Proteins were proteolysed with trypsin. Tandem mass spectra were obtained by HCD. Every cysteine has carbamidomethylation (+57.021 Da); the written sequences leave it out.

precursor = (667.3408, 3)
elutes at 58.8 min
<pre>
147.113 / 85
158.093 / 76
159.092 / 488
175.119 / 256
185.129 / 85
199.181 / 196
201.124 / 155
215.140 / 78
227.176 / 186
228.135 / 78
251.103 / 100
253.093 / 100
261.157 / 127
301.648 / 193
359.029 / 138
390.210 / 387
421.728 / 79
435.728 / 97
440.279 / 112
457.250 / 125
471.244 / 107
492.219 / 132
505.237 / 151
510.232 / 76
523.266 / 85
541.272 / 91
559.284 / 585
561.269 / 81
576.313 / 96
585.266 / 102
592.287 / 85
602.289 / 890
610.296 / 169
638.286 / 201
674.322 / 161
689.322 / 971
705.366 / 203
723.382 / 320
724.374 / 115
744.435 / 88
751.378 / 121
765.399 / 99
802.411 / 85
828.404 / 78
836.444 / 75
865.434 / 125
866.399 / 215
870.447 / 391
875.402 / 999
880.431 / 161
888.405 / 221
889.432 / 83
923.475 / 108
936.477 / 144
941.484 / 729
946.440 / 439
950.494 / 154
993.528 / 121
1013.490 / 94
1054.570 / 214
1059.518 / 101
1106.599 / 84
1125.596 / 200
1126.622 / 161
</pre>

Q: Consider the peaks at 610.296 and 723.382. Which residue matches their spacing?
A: Measured gap 113.086 versus residue mass 113.084: a match to leucine or isoleucine (L/I).

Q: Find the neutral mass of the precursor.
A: 1999.001 Da, the result of (m/z minus 1.00728) times 3.

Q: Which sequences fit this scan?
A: GVAHTGSIFALAWSPDQSR (99%)

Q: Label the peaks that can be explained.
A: 158.093 = y1-NH3, 159.092 = imm(W), 175.119 = y1, 185.129 = internal-AL, 201.124 = internal-SI, 228.135 = b3, 301.648 = y5^2+, 390.210 = y3, 435.728 = b9^2+, 471.244 = b10^2+, 505.237 = y4, 523.266 = b6, 585.266 = y5-NH3, 592.287 = b7-H2O, 602.289 = y5, 610.296 = b7, 689.322 = y6, 705.366 = b8-H2O, 723.382 = b8, 870.447 = b9, 875.402 = y7, 923.475 = b10-H2O, 941.484 = b10, 946.440 = y8, 1054.570 = b11, 1059.518 = y9, 1125.596 = b12

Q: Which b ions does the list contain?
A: b3, b6, b7, b8, b9, b10, b11 and b12.

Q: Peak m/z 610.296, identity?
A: m/z 610.296 is assigned as b7, that is, the first 7 residues (GVAHTGS), charge 1+.

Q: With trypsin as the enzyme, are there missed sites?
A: No missed sites.

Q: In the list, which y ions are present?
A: y1, y3, y4, y5, y6, y7, y8 and y9.